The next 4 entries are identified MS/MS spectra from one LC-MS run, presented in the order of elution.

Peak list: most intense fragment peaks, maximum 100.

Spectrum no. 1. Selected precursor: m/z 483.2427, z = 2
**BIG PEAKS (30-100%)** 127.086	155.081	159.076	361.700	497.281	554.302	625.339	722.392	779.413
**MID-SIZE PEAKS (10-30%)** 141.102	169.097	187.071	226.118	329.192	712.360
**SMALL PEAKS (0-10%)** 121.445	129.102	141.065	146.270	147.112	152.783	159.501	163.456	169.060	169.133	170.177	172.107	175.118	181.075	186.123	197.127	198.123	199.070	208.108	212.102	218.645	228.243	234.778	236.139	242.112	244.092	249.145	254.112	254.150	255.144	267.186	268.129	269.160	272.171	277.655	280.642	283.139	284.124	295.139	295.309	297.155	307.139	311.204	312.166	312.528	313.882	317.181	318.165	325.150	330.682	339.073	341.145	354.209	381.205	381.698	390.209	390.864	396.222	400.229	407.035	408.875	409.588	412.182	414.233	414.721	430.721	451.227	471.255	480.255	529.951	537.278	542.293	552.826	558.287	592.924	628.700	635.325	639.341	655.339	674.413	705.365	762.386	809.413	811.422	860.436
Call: N(deam)AGPAGPAGPR (99%)
Fragment annotation: GP-CO internal (127.09) | PA-CO internal (141.10) | GP internal (155.08) | a2 (159.08) | b2-H2O (169.06) | PA internal (169.10) | y1 (175.12) | b2 (187.07) | AGP internal (226.12) | b3 (244.09) | y5 2+ (249.15) | y2-NH3 (255.14) | y2 (272.17) | y6 2+ (277.66) | GPAG internal (283.14) | AGPA internal (297.16) | y3-NH3 (312.17) | y3 (329.19) | b4 (341.15) | y8 2+ (361.70) | y9-NH3 2+ (381.70) | y9 2+ (390.21) | y4 (400.23) | b5 (412.18) | PAGPAG internal (451.23) | y5-NH3 (480.26) | y5 (497.28) | y6-NH3 (537.28) | y6 (554.30) | y7 (625.34) | y8-NH3 (705.37) | y8 (722.39) | y9-NH3 (762.39) | y9 (779.41)

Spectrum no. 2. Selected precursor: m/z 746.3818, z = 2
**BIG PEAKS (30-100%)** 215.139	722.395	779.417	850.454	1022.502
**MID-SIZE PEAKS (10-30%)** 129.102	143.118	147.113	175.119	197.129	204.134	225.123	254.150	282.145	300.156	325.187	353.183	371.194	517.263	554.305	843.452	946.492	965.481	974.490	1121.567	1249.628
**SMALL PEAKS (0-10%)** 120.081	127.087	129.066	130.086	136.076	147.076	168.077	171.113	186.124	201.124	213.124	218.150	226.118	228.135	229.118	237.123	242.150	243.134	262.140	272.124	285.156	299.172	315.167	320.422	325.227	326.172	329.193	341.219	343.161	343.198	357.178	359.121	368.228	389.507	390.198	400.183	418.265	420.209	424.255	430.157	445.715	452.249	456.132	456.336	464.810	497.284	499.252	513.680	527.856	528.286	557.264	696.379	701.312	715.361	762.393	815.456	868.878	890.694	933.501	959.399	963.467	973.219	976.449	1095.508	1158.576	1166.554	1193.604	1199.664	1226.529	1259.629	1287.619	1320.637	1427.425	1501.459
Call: EIGAVGN(deam)AGPAGPAGPR (99%)
Fragment annotation: GA internal (129.07) | IG-CO internal (143.12) | IG internal (171.11) | y1 (175.12) | a2 (215.14) | b2-H2O (225.12) | AGP internal (226.12) | GAV internal (228.14) | IGA internal (242.15) | b2 (243.13) | VGN(deam) internal (272.12) | b3-H2O (282.15) | GAVG internal (285.16) | b3 (300.16) | y3 (329.19) | IGAV internal (341.22) | AVGN(deam) internal (343.16) | a4 (343.20) | b4-H2O (353.18) | b4 (371.19) | b5-H2O (452.25) | y5 (497.28) | y6 (554.31) | y8 (722.40) | y9-NH3 (762.39) | y9 (779.42) | y10 (850.45) | y11 (965.48) | y12 (1022.50) | y13 (1121.57) | y15 (1249.63)

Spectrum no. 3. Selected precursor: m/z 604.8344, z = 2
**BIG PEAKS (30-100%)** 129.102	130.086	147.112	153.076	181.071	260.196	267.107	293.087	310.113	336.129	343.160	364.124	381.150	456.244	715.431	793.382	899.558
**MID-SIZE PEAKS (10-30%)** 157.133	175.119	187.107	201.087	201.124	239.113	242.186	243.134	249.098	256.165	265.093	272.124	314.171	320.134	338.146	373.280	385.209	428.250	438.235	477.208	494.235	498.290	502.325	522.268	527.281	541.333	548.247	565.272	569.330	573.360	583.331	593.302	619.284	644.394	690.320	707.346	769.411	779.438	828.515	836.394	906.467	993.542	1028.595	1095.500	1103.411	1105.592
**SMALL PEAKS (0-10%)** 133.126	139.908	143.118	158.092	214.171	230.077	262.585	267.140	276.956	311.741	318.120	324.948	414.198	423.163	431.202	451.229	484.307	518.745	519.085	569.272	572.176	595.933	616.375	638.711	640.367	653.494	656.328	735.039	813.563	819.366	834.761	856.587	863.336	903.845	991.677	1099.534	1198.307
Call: (carb)-HEALAAAELLK (99%)
Fragment annotation: y1-H2O (129.10) | y1-NH3 (130.09) | y1 (147.11) | a1 (153.08) | b1 (181.07) | y2-H2O (242.19) | ALA internal (256.17) | y2 (260.20) | AAE internal (272.12) | b2 (310.11) | EAL internal (314.17) | AAAE internal (343.16) | y3 (373.28) | b3 (381.15) | EALA internal (385.21) | y4-H2O (484.31) | b4 (494.24) | y4 (502.33) | b5 (565.27) | y5 (573.36) | y6 (644.39) | b7 (707.35) | y7 (715.43) | y8 (828.52) | b8 (836.39) | y9 (899.56) | y10 (1028.60)

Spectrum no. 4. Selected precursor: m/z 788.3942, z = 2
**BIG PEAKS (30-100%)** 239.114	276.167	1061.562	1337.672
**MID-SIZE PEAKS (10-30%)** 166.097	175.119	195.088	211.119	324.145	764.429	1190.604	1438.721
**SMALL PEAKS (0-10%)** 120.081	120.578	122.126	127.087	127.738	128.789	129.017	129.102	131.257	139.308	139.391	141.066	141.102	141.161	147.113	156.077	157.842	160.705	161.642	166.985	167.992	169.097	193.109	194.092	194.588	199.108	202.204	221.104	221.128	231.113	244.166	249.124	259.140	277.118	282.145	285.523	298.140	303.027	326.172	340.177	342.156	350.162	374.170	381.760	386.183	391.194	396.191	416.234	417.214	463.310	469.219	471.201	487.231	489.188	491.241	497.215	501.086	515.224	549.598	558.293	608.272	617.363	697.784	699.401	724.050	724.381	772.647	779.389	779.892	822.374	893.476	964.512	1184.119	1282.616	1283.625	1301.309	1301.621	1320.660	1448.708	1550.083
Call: HTFEPAEFIIDTR (99%)
Fragment annotation: imm(F) (120.08) | PA-CO internal (141.10) | PA internal (169.10) | y1 (175.12) | a2 (211.12) | b2-H2O (221.10) | TF-CO internal (221.13) | TF-H2O internal (231.11) | b2 (239.11) | TF internal (249.12) | y2-NH3 (259.14) | y2 (276.17) | FE internal (277.12) | EPA internal (298.14) | y3-NH3 (374.17) | b3 (386.18) | y3 (391.19) | a4 (487.23) | b4-H2O (497.22) | b4 (515.22) | PAEFI internal (558.29) | y5 (617.36) | y6 (764.43) | p-H2O 2+ (779.39) | p-H2O 2+ 13C (779.89) | y7 (893.48) | y8 (964.51) | y9 (1061.56) | y10 (1190.60) | b11-H2O (1282.62) | y11 (1337.67) | y12 (1438.72)

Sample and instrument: Derived from Homo sapiens. Sample details: clinical group: histologically normal; time: adult; material: esophagus; extract: basic reversed-phase peptide fractionation; method: basic reversed-phase fractionation, LTQ Orbitrap Elite; fraction: 11. Precursors were fragmented using HCD.